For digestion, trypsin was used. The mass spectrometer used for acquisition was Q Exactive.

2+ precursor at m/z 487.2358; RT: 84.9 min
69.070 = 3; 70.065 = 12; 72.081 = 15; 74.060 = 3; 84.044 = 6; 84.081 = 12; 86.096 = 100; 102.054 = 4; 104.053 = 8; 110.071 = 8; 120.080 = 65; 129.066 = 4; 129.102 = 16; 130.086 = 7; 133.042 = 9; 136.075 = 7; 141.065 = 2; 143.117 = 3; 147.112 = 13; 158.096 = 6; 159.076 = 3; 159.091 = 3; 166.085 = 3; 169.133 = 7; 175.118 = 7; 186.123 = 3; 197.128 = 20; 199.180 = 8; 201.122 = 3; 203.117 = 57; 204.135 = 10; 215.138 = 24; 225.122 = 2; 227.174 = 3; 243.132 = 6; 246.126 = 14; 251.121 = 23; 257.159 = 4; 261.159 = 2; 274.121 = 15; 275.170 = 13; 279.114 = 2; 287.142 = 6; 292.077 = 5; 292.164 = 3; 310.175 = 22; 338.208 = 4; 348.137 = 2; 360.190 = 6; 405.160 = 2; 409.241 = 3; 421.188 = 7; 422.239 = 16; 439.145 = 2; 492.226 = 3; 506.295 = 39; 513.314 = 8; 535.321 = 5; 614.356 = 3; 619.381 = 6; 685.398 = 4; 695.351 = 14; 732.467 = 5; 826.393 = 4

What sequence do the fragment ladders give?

At charge 2+, a precursor m/z of 487.2358 gives a neutral mass of 972.457 Da.

Stepping through the y ions from the C-terminus, beginning from water plus a proton (19.018):
y1 147.112: +128.094 = K
y2 204.135: +57.023 = G
y3 275.170: +71.035 = A
y4 422.239: +147.069 = F
y5 535.321: +113.082 = L/I
y6 695.351: +160.030 = C(+57.02)
y7 826.393: +131.042 = M
What is left from the last y ion to MH+: 147.07 = F

We read the b series from the N-terminus, starting from a proton (1.007):
b2 279.114: +278.107 = tentatively D + Y, or F + M, order unknown
b3 439.145: +160.031 = C(+57.02)

The sequence assigned to this spectrum is FMC(+57.02)IFAGK, and its computed mass is 972.456 Da. Caveat: nothing in these steps tells L from I.

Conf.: 99%
Marked peaks: 84.081 imm(K-NH3); 86.096 imm(L/I); 104.053 imm(M); 120.080 imm(F); 129.066 AG internal; 129.102 y1-H2O; 130.086 y1-NH3; 133.042 imm(C(cam)); 147.112 y1; 186.123 y2-H2O; 204.135 y2; 246.126 C(+57.02)I-CO internal; 251.121 a2; 257.159 y3-H2O; 261.159 IF internal; 274.121 C(+57.02)I internal; 275.170 y3; 279.114 b2; 292.077 MC(+57.02) internal; 405.160 MC(+57.02)I internal; 421.188 C(+57.02)IF internal; 422.239 y4; 439.145 b3; 492.226 C(+57.02)IFA internal; 535.321 y5; 695.351 y6; 826.393 y7
Probable second peptide in the scan: EILIPVYK [z=2] - 243.132 b2; 310.175 y2; 409.241 y3; 506.295 y4; 619.381 y5; 732.467 y6